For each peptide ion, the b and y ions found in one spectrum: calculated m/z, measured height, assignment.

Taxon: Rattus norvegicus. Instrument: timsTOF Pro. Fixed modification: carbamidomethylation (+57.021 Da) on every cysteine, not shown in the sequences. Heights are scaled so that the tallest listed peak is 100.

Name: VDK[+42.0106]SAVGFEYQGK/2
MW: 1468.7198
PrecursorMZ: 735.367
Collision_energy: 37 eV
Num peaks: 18
332.193 18 y3
385.208 61 b3
472.240 53 b4
495.256 47 y4
543.277 41 b5
624.299 32 y5
642.346 57 b6
699.367 53 b7
771.367 70 y6
828.389 100 y7
846.436 24 b8
927.457 47 y8
975.478 44 b9
998.494 35 y9
1085.526 61 y10
1138.542 53 b10
1255.632 20 y11
1370.659 14 y12

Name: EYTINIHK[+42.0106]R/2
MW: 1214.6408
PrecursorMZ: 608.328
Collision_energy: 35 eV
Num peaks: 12
293.113 18 b2
345.224 15 y2
394.161 37 b3
482.283 57 y3
595.367 40 y4
621.288 19 b5
709.410 100 y5
734.372 15 b6
822.494 32 y6
871.431 12 b7
923.542 64 y7
1086.605 16 y8

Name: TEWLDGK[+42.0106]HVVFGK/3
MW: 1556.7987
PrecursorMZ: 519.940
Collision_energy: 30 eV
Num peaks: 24
204.134 22 y2
231.098 24 b2
343.703 17 y6++
351.203 29 y3
417.177 19 b3
450.271 35 y4
457.266 22 y8++
514.780 43 y9++
530.261 12 b4
549.340 21 y5
571.322 100 y10++
645.288 16 b5
664.362 47 y11++
686.398 33 y6
706.354 15 b12++
728.883 17 y12++
856.504 10 y7
872.415 11 b7
913.525 10 y8
1009.474 12 b8
1028.552 37 y9
1108.542 15 b9
1141.636 10 y10
1327.716 10 y11

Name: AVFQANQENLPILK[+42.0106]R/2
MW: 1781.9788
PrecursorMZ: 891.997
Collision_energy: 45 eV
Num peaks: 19
318.181 40 b3
345.224 59 y2
446.240 77 b4
458.309 58 y3
517.277 44 b5
571.393 42 y4
631.320 94 b6
668.445 100 y5
759.378 48 b7
781.529 40 y6
888.421 48 b8
895.572 16 y7
1002.464 36 b9
1024.615 69 y8
1115.548 56 b10
1152.674 47 y9
1212.601 16 b11
1266.716 21 y10
1337.754 28 y11

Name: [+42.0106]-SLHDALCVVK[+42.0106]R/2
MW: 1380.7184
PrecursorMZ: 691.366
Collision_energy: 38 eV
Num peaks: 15
345.224 21 y2
380.193 94 b3
444.293 46 y3
495.220 44 b4
543.361 44 y4
566.257 70 b5
679.341 66 b6
703.392 69 y5
816.476 61 y6
839.372 40 b7
887.513 80 y7
938.440 7 b8
1002.540 100 y8
1037.508 24 b9
1139.599 39 y9

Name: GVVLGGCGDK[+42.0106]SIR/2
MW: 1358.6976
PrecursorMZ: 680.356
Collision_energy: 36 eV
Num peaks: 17
256.166 41 b3
288.203 19 y2
369.250 18 b4
375.235 15 y3
426.271 27 b5
483.293 21 b6
545.341 24 y4
643.323 14 b7
660.367 16 y5
700.345 13 b8
717.389 37 y6
877.420 12 y7
934.441 30 y8
991.463 100 y9
1104.547 49 y10
1185.593 8 b12
1203.615 9 y11

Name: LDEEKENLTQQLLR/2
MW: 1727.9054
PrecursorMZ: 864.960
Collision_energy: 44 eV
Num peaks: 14
401.287 53 y3
487.203 37 b4
529.346 44 y4
615.298 32 b5
657.404 40 y5
744.341 100 b6
758.452 46 y6
858.384 73 b7
871.536 51 y7
971.468 31 b8
985.579 33 y8
1114.621 40 y9
1242.716 30 y10
1328.633 31 b11